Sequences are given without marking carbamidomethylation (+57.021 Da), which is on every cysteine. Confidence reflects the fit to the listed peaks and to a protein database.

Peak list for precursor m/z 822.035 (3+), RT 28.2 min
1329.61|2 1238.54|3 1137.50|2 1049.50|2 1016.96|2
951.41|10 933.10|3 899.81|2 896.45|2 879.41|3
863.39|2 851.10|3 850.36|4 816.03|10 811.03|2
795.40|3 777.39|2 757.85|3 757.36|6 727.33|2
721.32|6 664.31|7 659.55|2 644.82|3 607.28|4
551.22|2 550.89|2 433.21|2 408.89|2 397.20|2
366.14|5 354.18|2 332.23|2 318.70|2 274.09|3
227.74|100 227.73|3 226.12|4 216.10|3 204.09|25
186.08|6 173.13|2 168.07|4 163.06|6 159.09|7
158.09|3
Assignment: ESQSHLLTDSQTWTENSSNSGR, high, 99%
Elemental formula: C99H154N32O42
Intensity explained: 30%
Bonds covered: 11 of 21
Residues the ladder does not order: E1-S4, H5-L7, S10-Q11, N19-R22
Ions assigned: 433.21 [y4], 607.28 [y6], 721.32 [y7], 850.36 [y8], 951.41 [y9], 1137.50 [y10], 1238.54 [y11], 727.33 [y13^2], 1016.96 [y18^2], 795.40 [b7], 896.45 [b8], 664.31 [b12^2], 757.36 [b13^2], 158.09 [y1-17], 551.22 [b5-18], 777.39 [b7-18], 879.41 [b8-17], 863.39 [b15-18^2], 816.03 [parent-18^3], 159.09 [Imm-W]

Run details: Digestion was done with trypsin. The peptide ions were fragmented by HCD.